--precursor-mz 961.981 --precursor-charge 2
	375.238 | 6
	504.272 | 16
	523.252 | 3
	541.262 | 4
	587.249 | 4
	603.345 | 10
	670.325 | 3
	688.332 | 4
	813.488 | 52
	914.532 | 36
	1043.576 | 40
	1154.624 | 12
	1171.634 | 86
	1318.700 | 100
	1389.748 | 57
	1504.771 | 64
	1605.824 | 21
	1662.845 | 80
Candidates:
- M[Oxidation]IGTDAFQETPIVEVTR, probability 99%
PTMs: oxidation on M1
Monoisotopic mass: 1921.9455 Da
Bonds covered: 12 of 16
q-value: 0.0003
Measured neutral mass: 1921.947 Da
Peak labels:
375.238 → y3+
504.272 → y4+
541.262 → b6-CH4SO+
587.249 → b6-H2O+
603.345 → y5+
688.332 → b7-CH4SO+
813.488 → y7+
914.532 → y8+
1043.576 → y9+
1154.624 → y10-NH3+
1171.634 → y10+
1318.700 → y11+
1389.748 → y12+
1504.771 → y13+
1605.824 → y14+
1662.845 → y15+

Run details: Sampled organism(s): Arabidopsis thaliana. The proteins were cleaved with trypsin. Recorded on Q Exactive.